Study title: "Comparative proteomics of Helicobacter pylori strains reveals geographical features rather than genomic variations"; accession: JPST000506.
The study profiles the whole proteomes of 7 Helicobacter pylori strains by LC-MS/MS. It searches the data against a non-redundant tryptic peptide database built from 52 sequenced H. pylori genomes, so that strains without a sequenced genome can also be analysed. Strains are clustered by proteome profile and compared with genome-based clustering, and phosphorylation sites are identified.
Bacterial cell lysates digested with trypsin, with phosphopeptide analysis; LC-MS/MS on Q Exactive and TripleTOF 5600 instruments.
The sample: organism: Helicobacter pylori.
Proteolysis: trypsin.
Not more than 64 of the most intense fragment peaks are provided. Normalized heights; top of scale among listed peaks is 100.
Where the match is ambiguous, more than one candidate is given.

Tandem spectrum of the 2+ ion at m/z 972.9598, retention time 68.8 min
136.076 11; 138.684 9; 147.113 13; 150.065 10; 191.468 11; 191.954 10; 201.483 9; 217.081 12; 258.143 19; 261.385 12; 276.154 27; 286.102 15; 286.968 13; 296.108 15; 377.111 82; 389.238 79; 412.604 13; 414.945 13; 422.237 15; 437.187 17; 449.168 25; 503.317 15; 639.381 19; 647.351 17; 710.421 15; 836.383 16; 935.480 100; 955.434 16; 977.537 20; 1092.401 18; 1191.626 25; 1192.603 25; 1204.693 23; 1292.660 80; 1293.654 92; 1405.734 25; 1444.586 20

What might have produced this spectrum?
SEC[Carbamidomethyl]YLTSQHEAHILEK
Posterior probability: 99%

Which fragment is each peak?
y11 iso1 = 1293.654 | b3 = 377.111 | y11 = 1292.660 | y3 = 389.238 | y2 = 276.154 | y10 = 1191.626 | y12 = 1405.734 | y5 = 639.381 | y2-H2O = 258.143 | int. C[Carbamidomethyl]YL = 437.187 | y6 = 710.421 | y1 = 147.113 | b2 = 217.081 | imm Y = 136.076

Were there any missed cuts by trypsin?
No site was missed.

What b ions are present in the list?
b2 and b3.

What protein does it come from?
Fructose-1,6-bisphosphatase class 1 (fbp, A0A0L0Q431, Helicobacter pylori), residues 270 to 285.

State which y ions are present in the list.
y1, y2, y3, y5, y6, y10, y11 and y12.